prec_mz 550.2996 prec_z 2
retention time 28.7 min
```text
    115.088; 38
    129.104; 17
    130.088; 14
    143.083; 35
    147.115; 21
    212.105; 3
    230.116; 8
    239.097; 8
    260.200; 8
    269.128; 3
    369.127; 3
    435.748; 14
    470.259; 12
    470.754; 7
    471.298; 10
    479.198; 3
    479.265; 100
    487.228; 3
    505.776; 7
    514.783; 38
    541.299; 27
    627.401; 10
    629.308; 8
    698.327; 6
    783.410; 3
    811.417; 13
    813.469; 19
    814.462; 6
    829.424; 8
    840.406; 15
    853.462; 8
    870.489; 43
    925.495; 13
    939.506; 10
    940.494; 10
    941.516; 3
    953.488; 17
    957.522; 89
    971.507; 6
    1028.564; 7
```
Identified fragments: 479.265 is y(9)^2+, 957.522 is y(9), 870.489 is y(8), 115.088 is a(2), 514.783 is y(10)^2+, 143.083 is b(2), 541.299 is precursor-18^2+, 147.115 is y(1), 813.469 is y(7), 953.488 is b(10), 129.104 is y(1)-18, 840.406 is b(9), 130.088 is y(1)-17, 435.748 is y(8)^2+, 925.495 is a(10), 470.259 is y(9)-18^2+, 940.494 is y(9)-17, 471.298 is y(4), 939.506 is y(9)-18, 627.401 is y(5), 853.462 is y(8)-17, 260.200 is y(2), 629.308 is b(7), 230.116 is b(3), 470.754 is y(9)-17^2+, 505.776 is y(10)-18^2+, 1028.564 is y(10), 269.128 is b(4)-18, 212.105 is b(3)-18
Putative peptide: AASGGERPNLK
Match probability: 99%
Also possible: nothing close
Calculated monoisotopic mass: 1098.5782 Da
Error: +5.9 ppm
Share of listed intensity explained: 91%
Bonds covered: 8 of 10
Order not shown by the fragments: G5-E6, P8-N9

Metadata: Species sampled: Homo sapiens. Acquired with HCD fragmentation.